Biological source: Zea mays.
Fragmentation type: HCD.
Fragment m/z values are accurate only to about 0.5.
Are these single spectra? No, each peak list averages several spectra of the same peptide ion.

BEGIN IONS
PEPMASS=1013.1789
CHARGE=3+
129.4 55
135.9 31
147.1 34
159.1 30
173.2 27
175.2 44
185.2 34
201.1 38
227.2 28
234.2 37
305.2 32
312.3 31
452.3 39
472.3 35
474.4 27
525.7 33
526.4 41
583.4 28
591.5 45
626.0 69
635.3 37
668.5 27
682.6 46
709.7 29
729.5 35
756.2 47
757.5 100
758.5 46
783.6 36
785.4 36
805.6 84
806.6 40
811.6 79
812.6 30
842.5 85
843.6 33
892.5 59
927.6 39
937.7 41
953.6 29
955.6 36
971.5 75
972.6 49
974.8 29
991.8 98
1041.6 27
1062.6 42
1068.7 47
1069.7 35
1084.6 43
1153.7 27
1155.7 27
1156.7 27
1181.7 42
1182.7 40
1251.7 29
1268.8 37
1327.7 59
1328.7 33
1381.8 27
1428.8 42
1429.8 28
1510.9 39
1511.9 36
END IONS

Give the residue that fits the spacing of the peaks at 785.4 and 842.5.
It works out to 57.1, which fits glycine (G) (residue mass 57.0).

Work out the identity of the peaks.
y1 +K	147.1
y2 +S	234.2
y3 +A	305.2
y4 +F	452.3
y5 +M	583.4
y7 +TT	785.4
y8 +G	842.5
y9 +E	971.5
y10 +I	1084.6
y11 +A	1155.7
y13 +GD	1327.7
y14 +T	1428.8
b4	472.3
b7 +PGM	757.5
b9 +PT	955.6
b10 +L	1068.7
b11 +L	1181.7
b11^2	591.5
b12 +S	1268.8
b13 +L	1381.8
b14 +E	1510.9
b14^2	756.2
b15^2 +V	805.6
y9-18	953.6
b12-17	1251.7
a11	1153.7
b7+i	758.5
y8+i	843.6
y9+i	972.6
b10+i	1069.7
y13+i	1328.7
y14+i	1429.8
b14+i	1511.9

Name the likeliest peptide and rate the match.
- DRVTPGMPTLLSLEVTGDAIEGTTMFASK - 99%

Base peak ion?
The peak at m/z 757.5 is assigned to b7, which represents the first 7 residues (DRVTPGM), charge 1+.

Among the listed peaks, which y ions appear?
y1, y2, y3, y4, y5, y7, y8, y9, y10, y11, y13 and y14.

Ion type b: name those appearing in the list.
b4, b7, b9, b10, b11, b12, b13, b14 and b15.

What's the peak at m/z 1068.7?
The ion at m/z 1068.7 is b10, corresponding to the first 10 residues (DRVTPGMPTL), charge 1+.